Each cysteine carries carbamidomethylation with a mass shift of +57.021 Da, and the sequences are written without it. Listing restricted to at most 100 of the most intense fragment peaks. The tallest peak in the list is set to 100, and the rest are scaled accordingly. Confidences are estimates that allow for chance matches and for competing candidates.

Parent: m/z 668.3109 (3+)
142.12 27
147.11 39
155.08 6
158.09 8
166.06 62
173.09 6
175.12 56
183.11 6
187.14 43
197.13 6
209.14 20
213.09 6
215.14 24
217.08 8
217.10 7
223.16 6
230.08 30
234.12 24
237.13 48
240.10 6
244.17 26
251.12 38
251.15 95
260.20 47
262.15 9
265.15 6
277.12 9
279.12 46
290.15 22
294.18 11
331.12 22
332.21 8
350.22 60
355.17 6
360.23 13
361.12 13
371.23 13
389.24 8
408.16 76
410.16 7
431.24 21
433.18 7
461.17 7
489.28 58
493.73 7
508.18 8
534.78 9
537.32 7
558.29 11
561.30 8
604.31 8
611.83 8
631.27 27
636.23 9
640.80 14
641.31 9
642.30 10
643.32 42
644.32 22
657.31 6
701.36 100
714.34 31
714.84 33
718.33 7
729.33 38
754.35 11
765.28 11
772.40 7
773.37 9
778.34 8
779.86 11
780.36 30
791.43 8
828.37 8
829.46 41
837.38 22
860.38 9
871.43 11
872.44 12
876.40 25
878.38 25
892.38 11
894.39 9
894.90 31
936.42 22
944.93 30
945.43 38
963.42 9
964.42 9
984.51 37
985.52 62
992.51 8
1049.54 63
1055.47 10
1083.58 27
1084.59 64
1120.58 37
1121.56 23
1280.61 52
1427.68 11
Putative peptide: ITDNMFCAGYKPDEGKR picked at isotope +1 (medium, 75%) or ITDN(deam)MFCAGYKPDEGKR (very low, 15%)
The 1 Da shift has two readings: isotope or deamidation.
Protein's organism: Homo sapiens
Observed mass: 2001.911 Da (M+1 peak)
Ions assigned for the first candidate: 158.09 [y1-NH3], 175.12 [y1], 187.14 [a2], 197.13 [b2-H2O], 215.14 [b2], 331.12 [TDN internal], 360.23 [y3], 361.12 [DNM internal], 489.28 [y4], 604.31 [y5], 640.80 [y11++], 701.36 [y6], 714.34 [y12++], 714.84 [y12++ isotope], 779.86 [y13++], 780.36 [y13++ isotope], 828.37 [y14-NH3++], 829.46 [y7], 894.39 [y15++], 894.90 [y15++ isotope], 936.42 [y16-NH3++], 944.93 [y16++], 945.43 [y16++ isotope], 992.51 [y8], 1049.54 [y9], 1120.58 [y10], 1280.61 [y11], 1427.68 [y12]

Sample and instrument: The sample was sourced from Homo sapiens. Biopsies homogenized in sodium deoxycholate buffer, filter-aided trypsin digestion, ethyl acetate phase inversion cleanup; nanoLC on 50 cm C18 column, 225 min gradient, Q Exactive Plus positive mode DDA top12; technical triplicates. The sample: material: colon mucosa biopsy; clinical group: rheumatoid arthritis, gastrointestinal healthy; method: label-free LC-MS/MS, Q Exactive Plus, positive DDA. Proteins were proteolysed with trypsin. Fragmentation mode: HCD.